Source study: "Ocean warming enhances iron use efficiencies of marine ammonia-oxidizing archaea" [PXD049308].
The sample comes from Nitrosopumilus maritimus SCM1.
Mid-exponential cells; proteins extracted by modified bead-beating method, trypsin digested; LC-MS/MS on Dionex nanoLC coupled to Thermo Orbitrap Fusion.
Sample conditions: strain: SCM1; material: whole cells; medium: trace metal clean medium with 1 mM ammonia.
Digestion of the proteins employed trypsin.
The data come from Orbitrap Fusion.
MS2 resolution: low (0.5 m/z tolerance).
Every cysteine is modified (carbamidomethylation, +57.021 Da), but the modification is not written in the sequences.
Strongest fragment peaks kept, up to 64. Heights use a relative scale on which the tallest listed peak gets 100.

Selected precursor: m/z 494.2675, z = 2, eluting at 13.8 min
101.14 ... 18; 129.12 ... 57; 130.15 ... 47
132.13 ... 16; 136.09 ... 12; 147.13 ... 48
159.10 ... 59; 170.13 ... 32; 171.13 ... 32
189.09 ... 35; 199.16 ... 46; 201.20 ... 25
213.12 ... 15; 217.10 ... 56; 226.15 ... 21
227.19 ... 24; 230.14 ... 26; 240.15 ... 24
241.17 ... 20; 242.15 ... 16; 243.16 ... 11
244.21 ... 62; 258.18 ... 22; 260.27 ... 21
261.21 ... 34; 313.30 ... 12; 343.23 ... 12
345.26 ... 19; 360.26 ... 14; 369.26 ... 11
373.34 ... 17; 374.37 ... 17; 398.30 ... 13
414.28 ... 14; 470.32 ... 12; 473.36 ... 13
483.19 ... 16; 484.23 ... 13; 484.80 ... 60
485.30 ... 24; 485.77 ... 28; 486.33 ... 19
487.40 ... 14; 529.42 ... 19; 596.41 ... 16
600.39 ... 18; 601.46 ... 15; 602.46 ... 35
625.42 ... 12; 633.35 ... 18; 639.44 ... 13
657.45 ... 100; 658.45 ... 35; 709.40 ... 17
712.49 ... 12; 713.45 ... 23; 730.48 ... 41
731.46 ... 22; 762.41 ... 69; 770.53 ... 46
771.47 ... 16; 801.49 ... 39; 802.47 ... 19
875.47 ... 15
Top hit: WAQELVNK, probability 99%
Modified residues: none
Organism: Nitrosopumilus maritimus
Observed mass: 986.520 Da
Order taken from the database: none
Explained peaks: y1-H2O = 129.12 | y1 = 147.13 | a2 = 230.14 | b2-H2O = 240.15 | b2 = 258.18 | y2 = 261.21 | y3-NH3 = 343.23 | y3 = 360.26 | b3-NH3 = 369.26 | y4 = 473.36 | precursor-H2O^2+ = 484.80 | a5 = 600.39 | y5 = 602.46 | b6-H2O = 709.40 | y6-NH3 = 713.45 | y6 = 730.48 | y6 isotope = 731.46 | y7 = 801.49 | y7 isotope = 802.47